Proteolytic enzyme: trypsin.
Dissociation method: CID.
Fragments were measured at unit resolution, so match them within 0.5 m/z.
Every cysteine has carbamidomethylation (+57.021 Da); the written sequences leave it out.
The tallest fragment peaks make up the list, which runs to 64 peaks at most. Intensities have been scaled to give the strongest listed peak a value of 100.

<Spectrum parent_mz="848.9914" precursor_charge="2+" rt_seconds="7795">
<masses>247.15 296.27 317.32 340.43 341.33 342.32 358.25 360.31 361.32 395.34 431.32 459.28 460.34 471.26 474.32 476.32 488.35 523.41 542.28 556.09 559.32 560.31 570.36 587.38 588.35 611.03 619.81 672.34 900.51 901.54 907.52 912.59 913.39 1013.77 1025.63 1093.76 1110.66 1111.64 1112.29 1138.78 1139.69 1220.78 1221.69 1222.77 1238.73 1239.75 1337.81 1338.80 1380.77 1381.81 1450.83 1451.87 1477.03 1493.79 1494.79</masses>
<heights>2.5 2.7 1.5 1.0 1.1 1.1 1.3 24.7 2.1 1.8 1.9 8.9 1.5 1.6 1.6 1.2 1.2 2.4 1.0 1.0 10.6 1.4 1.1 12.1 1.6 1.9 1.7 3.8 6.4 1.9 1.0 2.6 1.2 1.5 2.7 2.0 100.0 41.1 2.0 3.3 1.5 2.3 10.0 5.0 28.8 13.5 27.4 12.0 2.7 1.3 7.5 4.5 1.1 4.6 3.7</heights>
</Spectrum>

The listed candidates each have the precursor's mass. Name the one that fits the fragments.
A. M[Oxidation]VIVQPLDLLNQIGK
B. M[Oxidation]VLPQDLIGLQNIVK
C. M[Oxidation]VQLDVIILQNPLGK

A, sequence M[Oxidation]VIVQPLDLLNQIGK. Number of matched b and y ions: 20 for A, 7 for B and 6 for C.

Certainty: very strong, 99%
Peaks accounted for:
- 559.32: y5+
- 672.34: y6+
- 900.51: y8+
- 1110.66: y10+
- 1238.73: y11+
- 1337.81: y12+
- 1450.83: y13+
- 247.15: b2+
- 360.31: b3+
- 459.28: b4+
- 587.38: b5+
- 912.59: b8+
- 1025.63: b9+
- 1138.78: b10+
- 1380.77: b12+
- 1493.79: b13+
- 1093.76: y10-NH3+
- 1220.78: y11-H2O+
- 1221.69: y11-NH3+
- 570.36: b5-NH3+
- 361.32: b3+ isotope
- 460.34: b4+ isotope
- 560.31: y5+ isotope
- 588.35: b5+ isotope
- 901.54: y8+ isotope
- 913.39: b8+ isotope
- 1111.64: y10+ isotope
- 1139.69: b10+ isotope
- 1222.77: y11-NH3+ isotope
- 1239.75: y11+ isotope
- 1338.80: y12+ isotope
- 1381.81: b12+ isotope
- 1451.87: y13+ isotope
- 1494.79: b13+ isotope